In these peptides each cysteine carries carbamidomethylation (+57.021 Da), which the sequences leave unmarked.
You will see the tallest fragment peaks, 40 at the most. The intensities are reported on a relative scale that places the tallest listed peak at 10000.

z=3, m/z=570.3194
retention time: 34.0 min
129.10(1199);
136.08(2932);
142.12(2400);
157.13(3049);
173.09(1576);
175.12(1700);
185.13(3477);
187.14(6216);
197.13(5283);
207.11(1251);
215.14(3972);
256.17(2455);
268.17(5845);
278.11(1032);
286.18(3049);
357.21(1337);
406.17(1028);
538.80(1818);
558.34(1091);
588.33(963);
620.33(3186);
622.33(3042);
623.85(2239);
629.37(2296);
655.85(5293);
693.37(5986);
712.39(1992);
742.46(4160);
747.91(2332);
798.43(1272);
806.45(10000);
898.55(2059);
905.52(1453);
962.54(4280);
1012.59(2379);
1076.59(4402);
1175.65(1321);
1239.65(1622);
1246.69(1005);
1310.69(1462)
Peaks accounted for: y7 = 806.45; a2 = 187.14; y6 = 693.37; b3-H2O = 268.17; y12++ = 655.85; b2-H2O = 197.13; y10 = 1076.59; y9 = 962.54; y7-CH4SO = 742.46; b2 = 215.14; int AI = 185.13; y11++ = 620.33; int AI-CO = 157.13; b3 = 286.18; y5 = 622.33; immonium Y = 136.08; int AIA = 256.17; y10-CH4SO = 1012.59; y14++ = 747.91; y6-CH4SO = 629.37; y12-CH4SO++ = 623.85; y9-CH4SO = 898.55; y13++ = 712.39; y10++ = 538.80; y1 = 175.12; y11 = 1239.65; int TA = 173.09; y12 = 1310.69; y8 = 905.52; int TAIA = 357.21; y11-CH4SO = 1175.65; y15++ = 798.43; y5-CH4SO = 558.34; int YN = 278.11; int AYNG = 406.17; y12-CH4SO = 1246.69; y11-CH4SO++ = 588.33
Interpretation: ITAIAYNGVLAAM(ox)TKR (almost certain)
PTMs: oxidation on M13; Elemental formula: C75H129N21O22S; Monoisotopic mass: 1707.9342 Da; Precursor error: +1.3 ppm; Share of listed intensity explained: 96%; Cleavages seen: 12 of 15; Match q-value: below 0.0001; Neutral mass: 1707.936 Da; Residues the ladder does not order: A12-K15

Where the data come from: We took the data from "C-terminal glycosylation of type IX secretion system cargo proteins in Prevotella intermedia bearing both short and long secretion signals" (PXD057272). The sample originates from Prevotella intermedia ATCC 25611 = DSM 20706. Recorded for this sample: strain: ATCC 25611; medium: brain-heart infusion and tryptic soy broth with hemin, vitamin K and cysteine; time: 24 h growth. Proteins were cut into peptides with trypsin. The mass spectrometer used for acquisition was Orbitrap Fusion Lumos.